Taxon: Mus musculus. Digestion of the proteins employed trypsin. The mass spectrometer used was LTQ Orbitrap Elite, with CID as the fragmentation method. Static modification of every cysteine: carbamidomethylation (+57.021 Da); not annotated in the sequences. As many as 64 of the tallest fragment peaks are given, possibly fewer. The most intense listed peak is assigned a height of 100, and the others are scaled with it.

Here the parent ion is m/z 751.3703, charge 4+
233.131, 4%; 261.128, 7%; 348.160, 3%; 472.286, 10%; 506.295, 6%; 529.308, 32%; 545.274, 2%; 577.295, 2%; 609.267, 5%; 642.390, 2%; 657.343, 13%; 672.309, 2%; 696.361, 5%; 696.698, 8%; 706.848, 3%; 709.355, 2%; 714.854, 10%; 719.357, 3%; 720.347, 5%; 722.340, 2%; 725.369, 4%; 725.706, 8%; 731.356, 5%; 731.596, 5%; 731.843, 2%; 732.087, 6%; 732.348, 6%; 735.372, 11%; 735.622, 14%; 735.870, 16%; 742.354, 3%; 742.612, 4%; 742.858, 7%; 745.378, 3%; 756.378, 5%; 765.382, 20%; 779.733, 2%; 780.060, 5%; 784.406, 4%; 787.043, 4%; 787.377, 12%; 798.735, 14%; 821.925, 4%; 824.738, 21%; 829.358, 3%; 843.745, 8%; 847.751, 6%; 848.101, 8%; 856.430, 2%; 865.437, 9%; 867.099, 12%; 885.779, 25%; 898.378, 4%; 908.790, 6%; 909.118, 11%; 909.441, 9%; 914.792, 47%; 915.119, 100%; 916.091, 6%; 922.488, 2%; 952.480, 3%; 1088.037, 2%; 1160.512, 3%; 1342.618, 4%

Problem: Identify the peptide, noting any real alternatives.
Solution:
1. M[+15.9949]LSGGFGYSPFLSITDGNMPATRPASRR | 99%

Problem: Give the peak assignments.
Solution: y26³⁺ 13C (915.119); y26³⁺ (914.792); y25³⁺ (885.779); y14²⁺ (765.382); precursor-CH4SO⁴⁺ 13C2 (735.870); precursor-CH4SO⁴⁺ 13C (735.622); y22³⁺ (798.735); y12²⁺ (657.343); precursor-CH4SO⁴⁺ (735.372); y13²⁺ (714.854); y16²⁺ (865.437); y19³⁺ 13C (696.698); y20³⁺ 13C (725.706); b2 (261.128); y23³⁺ (847.751); y9²⁺ (506.295); y14-H2O²⁺ (756.378); y19³⁺ (696.361); b6 (609.267); y20³⁺ (725.369); b13-H2O (1342.618); b9-H2O (898.378); y15²⁺ (821.925); a2 (233.131); b11 (1160.512); b3 (348.160); y27³⁺ (952.480); b8 (829.358); y16³⁺ (577.295); y21³⁺ (779.733); b6-CH4SO (545.274); y16-H2O²⁺ (856.430)

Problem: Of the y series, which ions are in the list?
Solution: y9, y12, y13, y14, y15, y16, y19, y20, y21, y22, y23, y25, y26 and y27.

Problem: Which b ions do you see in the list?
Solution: b2, b3, b6, b8 and b11.

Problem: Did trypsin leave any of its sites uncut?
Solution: Total missed: 1 (after R27).

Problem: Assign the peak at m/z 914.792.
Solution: The annotation at m/z 914.792 is y26³⁺, which stands for the last 26 residues (SGGFGYSPFLSITDGNMPATRPASRR), charge 3+.